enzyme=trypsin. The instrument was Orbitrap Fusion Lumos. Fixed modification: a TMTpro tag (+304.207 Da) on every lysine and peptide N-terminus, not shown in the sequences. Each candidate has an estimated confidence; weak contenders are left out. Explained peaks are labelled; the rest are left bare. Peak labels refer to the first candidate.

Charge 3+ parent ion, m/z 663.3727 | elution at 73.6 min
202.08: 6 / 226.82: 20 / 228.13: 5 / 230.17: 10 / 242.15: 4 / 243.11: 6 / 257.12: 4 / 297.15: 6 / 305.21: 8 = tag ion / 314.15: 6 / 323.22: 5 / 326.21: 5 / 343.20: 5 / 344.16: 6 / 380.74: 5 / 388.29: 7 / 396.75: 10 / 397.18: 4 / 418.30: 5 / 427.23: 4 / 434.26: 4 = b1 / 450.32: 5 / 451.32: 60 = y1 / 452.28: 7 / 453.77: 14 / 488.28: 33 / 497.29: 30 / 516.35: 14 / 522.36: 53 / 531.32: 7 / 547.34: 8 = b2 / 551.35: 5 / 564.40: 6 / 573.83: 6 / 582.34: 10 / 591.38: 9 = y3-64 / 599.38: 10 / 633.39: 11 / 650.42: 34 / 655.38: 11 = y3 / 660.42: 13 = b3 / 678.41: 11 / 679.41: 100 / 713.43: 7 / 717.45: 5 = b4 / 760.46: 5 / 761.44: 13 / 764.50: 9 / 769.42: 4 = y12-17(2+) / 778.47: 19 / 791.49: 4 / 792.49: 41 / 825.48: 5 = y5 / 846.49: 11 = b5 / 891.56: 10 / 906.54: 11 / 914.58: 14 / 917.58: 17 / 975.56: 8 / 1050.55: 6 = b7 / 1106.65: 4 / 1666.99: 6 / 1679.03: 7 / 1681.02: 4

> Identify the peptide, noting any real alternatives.
EILGEM(ox)GLGLGM(ox)K
Confidence: very strong, 99%